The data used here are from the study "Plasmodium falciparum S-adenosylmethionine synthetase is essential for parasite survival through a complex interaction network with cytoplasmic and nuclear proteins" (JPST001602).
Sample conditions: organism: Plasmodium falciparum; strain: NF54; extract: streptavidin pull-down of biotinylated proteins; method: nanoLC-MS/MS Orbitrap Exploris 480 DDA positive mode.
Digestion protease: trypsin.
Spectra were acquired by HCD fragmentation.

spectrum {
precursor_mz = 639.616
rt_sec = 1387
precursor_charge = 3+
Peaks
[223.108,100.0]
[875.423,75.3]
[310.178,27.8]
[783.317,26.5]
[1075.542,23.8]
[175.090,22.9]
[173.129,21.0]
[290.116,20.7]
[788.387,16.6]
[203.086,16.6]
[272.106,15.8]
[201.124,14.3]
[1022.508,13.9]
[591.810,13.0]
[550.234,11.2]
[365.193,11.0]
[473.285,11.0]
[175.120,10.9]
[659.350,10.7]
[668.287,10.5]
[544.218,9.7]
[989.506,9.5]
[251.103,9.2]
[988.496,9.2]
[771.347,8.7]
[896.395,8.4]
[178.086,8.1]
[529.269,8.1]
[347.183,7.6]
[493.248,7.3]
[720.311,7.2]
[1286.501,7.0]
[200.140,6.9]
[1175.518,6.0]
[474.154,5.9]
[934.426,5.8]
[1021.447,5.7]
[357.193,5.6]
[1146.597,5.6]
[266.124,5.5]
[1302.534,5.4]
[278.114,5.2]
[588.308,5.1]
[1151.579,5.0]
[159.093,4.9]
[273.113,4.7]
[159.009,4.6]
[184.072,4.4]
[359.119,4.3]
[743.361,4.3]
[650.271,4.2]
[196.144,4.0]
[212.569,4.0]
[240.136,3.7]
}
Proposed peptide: SYNIHQYDIDENDYK
P(correct): 99%
Alternative assignments: none in contention
Modified residues: none | Elemental formula: C84H117N21O31 | Theoretical neutral mass: 1915.8224 Da | Share of listed intensity explained: 34% | Bonds covered: 8 of 14 | Measured neutral mass: 1915.826 Da | Stretches of unproven order: S1-Y2, N3-I4, Y7-D8, E11-D13, Y14-K15
Marked peaks: 223.108 -> a_2, 251.103 -> b_2, 310.178 -> y_2, 359.119 -> internal-DEN, 365.193 -> internal-NIH, 544.218 -> internal-HQYD, 650.271 -> y_5-H2O, 668.287 -> y_5, 720.311 -> y_11++, 743.361 -> b_6, 783.317 -> y_6, 896.395 -> y_7, 1021.447 -> b_8, 1302.534 -> y_10